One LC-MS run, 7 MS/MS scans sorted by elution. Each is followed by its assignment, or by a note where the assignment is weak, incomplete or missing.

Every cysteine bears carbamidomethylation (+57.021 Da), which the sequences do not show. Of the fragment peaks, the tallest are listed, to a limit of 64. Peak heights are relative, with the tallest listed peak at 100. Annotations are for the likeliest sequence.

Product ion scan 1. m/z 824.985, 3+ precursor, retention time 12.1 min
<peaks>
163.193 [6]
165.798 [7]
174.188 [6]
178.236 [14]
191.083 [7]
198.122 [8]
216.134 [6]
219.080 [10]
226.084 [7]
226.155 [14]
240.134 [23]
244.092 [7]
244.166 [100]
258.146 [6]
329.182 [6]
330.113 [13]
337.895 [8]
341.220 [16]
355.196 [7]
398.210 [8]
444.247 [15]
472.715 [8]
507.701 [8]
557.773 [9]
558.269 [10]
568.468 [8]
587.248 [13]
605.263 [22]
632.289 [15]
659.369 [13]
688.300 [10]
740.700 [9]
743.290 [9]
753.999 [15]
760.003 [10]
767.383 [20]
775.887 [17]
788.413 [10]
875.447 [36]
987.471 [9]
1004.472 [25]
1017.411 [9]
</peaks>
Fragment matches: 244.166 -> y(2) +PK | 444.247 -> y(4) +AE | 659.369 -> y(6) +SK | 788.413 -> y(7) +E | 875.447 -> y(8) +S | 1004.472 -> y(9) +E | 219.080 -> b(2) +MS | 605.263 -> b(5) +EKE | 226.155 -> y(2)-H2O | 355.196 -> y(3)-H2O | 987.471 -> y(9)-NH3 | 557.773 -> y(10)-H2O++ | 558.269 -> y(10)-NH3++ | 330.113 -> b(3)-H2O | 587.248 -> b(5)-H2O | 688.300 -> b(6)-H2O | 191.083 -> a(2) | 198.122 -> internal SK-H2O | 216.134 -> internal SK | 240.134 -> internal EK-H2O | 244.092 -> internal DQ | 258.146 -> internal EK | 329.182 -> internal KAE
Candidate: MSEKETS(+79.97)S(+79.97)GEDQESESKAEPK (long shot, 35%) or MSEKET(+79.97)SS(+79.97)GEDQESESKAEPK (long shot, 20%) or MSEKET(+79.97)S(+79.97)SGEDQESESKAEPK (long shot, 20%) or something unlisted (long shot, 25%)
Same sequence; the site is what is uncertain.

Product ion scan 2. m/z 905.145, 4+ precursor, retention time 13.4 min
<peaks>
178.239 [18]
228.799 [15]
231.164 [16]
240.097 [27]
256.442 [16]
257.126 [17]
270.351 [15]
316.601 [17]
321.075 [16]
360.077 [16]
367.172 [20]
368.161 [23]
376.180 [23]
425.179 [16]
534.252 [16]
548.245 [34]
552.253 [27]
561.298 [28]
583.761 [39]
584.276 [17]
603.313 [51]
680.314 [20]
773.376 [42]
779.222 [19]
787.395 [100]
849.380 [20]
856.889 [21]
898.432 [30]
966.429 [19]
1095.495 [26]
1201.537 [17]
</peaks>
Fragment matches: 561.298 -> y(4) | 773.376 -> y(6) +PD | 552.253 -> b(4) | 680.314 -> b(5) +Q | 376.180 -> b(6)++ +A | 966.429 -> b(8) +SQ | 1095.495 -> b(9) +E | 548.245 -> b(9)++ | 583.761 -> b(10)++ +A | 534.252 -> b(4)-H2O | 367.172 -> b(6)-H2O++
Candidate: EREHQASQEAQQQQQQQGLSDQDS(+79.97)PDEKER (likely, 80%) or EREHQASQEAQQQQQQQGLS(+79.97)DQDSPDEKER (long shot, 10%)
Same sequence; the site is what is uncertain.
Protein: Transmembrane and coiled-coil domains protein 2 (Tmcc2, Q80W04)

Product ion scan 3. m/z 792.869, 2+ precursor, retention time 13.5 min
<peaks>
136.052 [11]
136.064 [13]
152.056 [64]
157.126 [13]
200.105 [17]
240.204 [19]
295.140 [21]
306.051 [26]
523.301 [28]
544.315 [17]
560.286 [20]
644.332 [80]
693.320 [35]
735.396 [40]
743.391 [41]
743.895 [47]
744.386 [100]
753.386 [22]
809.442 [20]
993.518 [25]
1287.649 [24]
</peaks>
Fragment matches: 544.315 -> y(4) | 809.442 -> y(6) +HQ | 993.518 -> y(8) +PS | 693.320 -> y(12)++ | 200.105 -> b(2) +AQ | 560.286 -> y(10)-H3PO4++ | 1287.649 -> y(12)-H3PO4 | 644.332 -> y(12)-H3PO4++
Candidate: AQPAGS(+79.97)PSHQIQQR (very likely, 90%)
Protein: Retinoblastoma-like protein 2 (Rbl2, Q64700)
Residues whose order the peaks leave open: A1-Q2, P3-S6, P7-S8, H9-Q10, I11-R14

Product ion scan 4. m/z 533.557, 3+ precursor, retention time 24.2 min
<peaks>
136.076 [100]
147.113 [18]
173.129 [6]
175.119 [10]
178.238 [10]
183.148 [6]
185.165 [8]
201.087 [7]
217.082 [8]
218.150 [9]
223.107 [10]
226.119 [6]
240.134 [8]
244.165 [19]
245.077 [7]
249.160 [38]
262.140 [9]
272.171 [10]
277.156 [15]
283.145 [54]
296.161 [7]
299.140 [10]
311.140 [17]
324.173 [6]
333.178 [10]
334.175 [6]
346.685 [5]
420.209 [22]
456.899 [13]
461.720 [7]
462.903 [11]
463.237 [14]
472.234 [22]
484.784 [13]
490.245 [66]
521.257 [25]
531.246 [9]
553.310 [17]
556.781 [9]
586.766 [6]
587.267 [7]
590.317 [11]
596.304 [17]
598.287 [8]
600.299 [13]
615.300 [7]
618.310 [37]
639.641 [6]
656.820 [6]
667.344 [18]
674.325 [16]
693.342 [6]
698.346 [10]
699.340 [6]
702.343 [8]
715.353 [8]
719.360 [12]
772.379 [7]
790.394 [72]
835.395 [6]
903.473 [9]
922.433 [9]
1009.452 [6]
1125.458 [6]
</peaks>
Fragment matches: 147.113 -> y(1) +K | 218.150 -> y(2) +A | 553.310 -> y(5) +PTH | 277.156 -> y(5)++ | 1125.458 -> y(11) | 311.140 -> b(2) +FY | 283.145 -> a(2) | 136.076 -> imm(Y)
Candidate: FYYSSGSSS(+79.97)PTHAK (long shot, 35%) or FYYSSGS(+79.97)SSPTHAK (long shot, 15%) or FYYSSGSS(+79.97)SPTHAK (long shot, 15%) or FYYSS(+79.97)GSSSPTHAK (long shot, 10%) or something unlisted (long shot, 25%)
Same sequence; the site is what is uncertain.

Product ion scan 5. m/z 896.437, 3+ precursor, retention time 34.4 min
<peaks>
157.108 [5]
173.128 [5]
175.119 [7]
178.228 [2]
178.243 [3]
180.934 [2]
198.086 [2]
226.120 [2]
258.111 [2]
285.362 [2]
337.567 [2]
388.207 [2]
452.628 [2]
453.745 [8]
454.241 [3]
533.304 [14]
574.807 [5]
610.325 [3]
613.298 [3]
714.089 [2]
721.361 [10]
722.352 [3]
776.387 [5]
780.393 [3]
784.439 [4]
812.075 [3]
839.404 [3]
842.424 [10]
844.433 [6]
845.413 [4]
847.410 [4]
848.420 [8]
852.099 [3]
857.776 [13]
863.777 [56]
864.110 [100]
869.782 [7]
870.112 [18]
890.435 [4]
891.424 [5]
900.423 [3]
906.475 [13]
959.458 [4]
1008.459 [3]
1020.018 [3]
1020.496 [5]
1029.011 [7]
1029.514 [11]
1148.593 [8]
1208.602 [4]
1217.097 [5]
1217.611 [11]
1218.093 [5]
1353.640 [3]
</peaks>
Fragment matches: 175.119 -> y(1) +R | 533.304 -> y(5) | 776.387 -> y(7) +QD | 891.424 -> y(16)++ | 906.475 -> b(8) | 453.745 -> b(8)++ | 1148.593 -> b(10) +LE | 574.807 -> b(10)++ | 610.325 -> b(11)++ +A | 1020.496 -> b(18)++ | 157.108 -> y(1)-H2O | 845.413 -> y(8)-H3PO4 | 959.458 -> y(9)-H3PO4 | 721.361 -> y(14)-H3PO4++ | 842.424 -> y(16)-H3PO4++ | 1008.459 -> y(18)-H2O++ | 1217.097 -> y(23)-H3PO4++ | 1029.011 -> b(19)-H3PO4++ | 863.777 -> parent-H3PO4+++ | 890.435 -> parent-H2O+++ | 864.110 -> parent-H3PO4+++ iso1 | 1029.514 -> b(19)-H3PO4++ iso1
Candidate: RPVVTTHDLEAPSRANS(+79.97)QDSLASR (very likely, 85%) or something unlisted (long shot, 15%)
Protein: Microtubule-associated protein 1S (Map1s, Q8C052)
Residues whose order the peaks leave open: R1-D8, L9-E10, P12-S17, S20-S23

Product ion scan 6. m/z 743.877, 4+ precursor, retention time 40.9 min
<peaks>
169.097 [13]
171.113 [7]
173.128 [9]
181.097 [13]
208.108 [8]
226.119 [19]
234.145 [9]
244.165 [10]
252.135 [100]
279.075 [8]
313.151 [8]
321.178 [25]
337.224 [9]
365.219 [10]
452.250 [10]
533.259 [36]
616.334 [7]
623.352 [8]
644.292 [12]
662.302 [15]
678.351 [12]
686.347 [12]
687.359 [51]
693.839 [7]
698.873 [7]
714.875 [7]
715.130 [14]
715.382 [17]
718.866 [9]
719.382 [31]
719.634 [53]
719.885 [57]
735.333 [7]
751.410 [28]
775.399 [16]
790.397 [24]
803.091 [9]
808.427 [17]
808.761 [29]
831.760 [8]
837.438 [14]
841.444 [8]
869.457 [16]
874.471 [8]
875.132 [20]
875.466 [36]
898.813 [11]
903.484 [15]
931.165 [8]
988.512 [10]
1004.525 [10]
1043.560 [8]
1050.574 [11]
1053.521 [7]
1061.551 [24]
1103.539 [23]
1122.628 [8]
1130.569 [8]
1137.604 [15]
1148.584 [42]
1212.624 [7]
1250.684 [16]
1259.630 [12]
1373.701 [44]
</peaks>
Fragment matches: 234.145 -> y(2) +SK | 321.178 -> y(3) +S | 533.259 -> y(5) +PD | 662.302 -> y(6) +E | 790.397 -> y(7) +K | 903.484 -> y(8) +L | 452.250 -> y(8)++ | 1004.525 -> y(9) +T | 1061.551 -> y(10) +G | 1148.584 -> y(11) +S | 1373.701 -> y(13) +PQ | 687.359 -> y(13)++ | 808.427 -> y(22)+++ | 837.438 -> y(23)+++ +S | 875.132 -> y(24)+++ +L | 898.813 -> y(25)+++ +A | 931.165 -> y(26)+++ +P | 279.075 -> b(2) +T(+79.97)P | 644.292 -> y(6)-H2O | 1130.569 -> y(11)-H2O | 1259.630 -> y(12)-NH3 | 678.351 -> y(13)-H2O++ | 181.097 -> b(2)-H3PO4 | 252.135 -> b(3)-H3PO4 | 365.219 -> b(4)-H3PO4 | 623.352 -> b(12)-H3PO4++ | 751.410 -> b(14)-H3PO4++ | 719.382 -> parent-H3PO4++++ | 169.097 -> internal PA | 226.119 -> internal PQ | 313.151 -> internal SPQ | 719.634 -> parent-H3PO4++++ iso1 | 719.885 -> parent-H3PO4++++ iso2 | 808.761 -> y(22)+++ iso1 | 875.466 -> y(24)+++ iso1
Candidate: T(+79.97)PALSPQRPLTTQQPQSGTLKEPDSSK (near certain, 98%)
Protein: Synapsin-2 (Syn2, Q64332)
Residues whose order the peaks leave open: P6-Q14, P15-Q16, P23-D24, S26-K27

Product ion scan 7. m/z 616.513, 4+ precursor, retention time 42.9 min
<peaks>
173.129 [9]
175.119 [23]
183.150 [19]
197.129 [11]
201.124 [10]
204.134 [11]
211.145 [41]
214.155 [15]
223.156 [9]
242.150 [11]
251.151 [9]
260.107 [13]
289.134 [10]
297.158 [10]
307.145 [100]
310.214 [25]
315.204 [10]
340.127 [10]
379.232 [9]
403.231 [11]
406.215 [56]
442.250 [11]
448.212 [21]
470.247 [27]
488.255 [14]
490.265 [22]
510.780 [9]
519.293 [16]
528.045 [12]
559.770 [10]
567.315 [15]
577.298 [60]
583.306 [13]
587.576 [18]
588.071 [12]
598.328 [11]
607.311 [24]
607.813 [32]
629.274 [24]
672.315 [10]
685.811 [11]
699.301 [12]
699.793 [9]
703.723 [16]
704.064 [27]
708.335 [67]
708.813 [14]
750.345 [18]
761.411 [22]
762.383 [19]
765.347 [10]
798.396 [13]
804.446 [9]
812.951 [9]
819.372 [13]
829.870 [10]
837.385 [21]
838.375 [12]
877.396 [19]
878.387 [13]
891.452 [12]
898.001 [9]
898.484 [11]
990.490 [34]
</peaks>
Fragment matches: 175.119 -> y(1) +R | 403.231 -> y(3) +LD | 490.265 -> y(4) +S | 577.298 -> y(5) +S | 708.335 -> y(6) +M | 837.385 -> y(7) +E | 819.372 -> y(7)-H2O
Candidate: AS(+79.97)PALGSGHHDGSGDSLEMSSLDR (toss-up, 55%) or ASPALGSGHHDGSGDS(+79.97)LEMSSLDR (long shot, 10%) or ASPALGS(+79.97)GHHDGSGDSLEMSSLDR (long shot, 10%) or ASPALGSGHHDGS(+79.97)GDSLEMSSLDR (long shot, 10%)
Same sequence; the site is what is uncertain.

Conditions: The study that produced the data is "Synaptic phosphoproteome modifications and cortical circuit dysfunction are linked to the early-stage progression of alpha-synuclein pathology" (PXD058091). The sample was obtained from Mus musculus. Conditions of this sample: strain: C57; material: sensorimotor cortex homogenate; treatment: alpha-synuclein preformed fibrils; time: 3 months post-injection; extract: phosphopeptide enrichment (PolyMAC). The proteins underwent trypsin digestion. The instrument was Orbitrap Fusion Lumos, and the fragmentation method was HCD.